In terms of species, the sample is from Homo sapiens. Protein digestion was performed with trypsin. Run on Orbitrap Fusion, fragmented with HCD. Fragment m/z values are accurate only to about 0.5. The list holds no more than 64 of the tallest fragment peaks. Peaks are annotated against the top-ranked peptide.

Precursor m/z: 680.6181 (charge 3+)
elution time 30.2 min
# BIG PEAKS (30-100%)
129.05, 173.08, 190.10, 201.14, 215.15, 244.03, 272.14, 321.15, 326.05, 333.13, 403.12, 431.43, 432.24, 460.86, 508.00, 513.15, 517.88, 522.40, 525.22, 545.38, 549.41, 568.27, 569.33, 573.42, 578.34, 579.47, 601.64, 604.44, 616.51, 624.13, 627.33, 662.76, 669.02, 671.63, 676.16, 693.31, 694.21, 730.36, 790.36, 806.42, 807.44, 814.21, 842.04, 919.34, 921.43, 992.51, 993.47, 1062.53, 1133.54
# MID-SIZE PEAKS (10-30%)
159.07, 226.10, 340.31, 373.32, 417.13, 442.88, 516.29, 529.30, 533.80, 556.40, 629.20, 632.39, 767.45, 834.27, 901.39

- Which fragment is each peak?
  * 190.10 = b1+
* 321.15 = y3+
* 529.30 = b4-H2O+
* 578.34 = y5+
* 693.31 = y6+
* 694.21 = y6+ iso1
* 790.36 = b6+
* 806.42 = y7+
* 901.39 = b7-H2O+
* 919.34 = b7+
* 921.43 = y8+
* 992.51 = y9+
* 993.47 = y9+ iso1

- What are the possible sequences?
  {"(+42.01)-M(+15.99)DKNENEEADLDEQSSK": 0.98}

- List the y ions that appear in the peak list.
  y3, y5, y6, y7, y8 and y9.

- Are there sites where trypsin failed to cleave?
  Yes, 1; the enzyme did not cut after K3.

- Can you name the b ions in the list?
  b1, b6 and b7.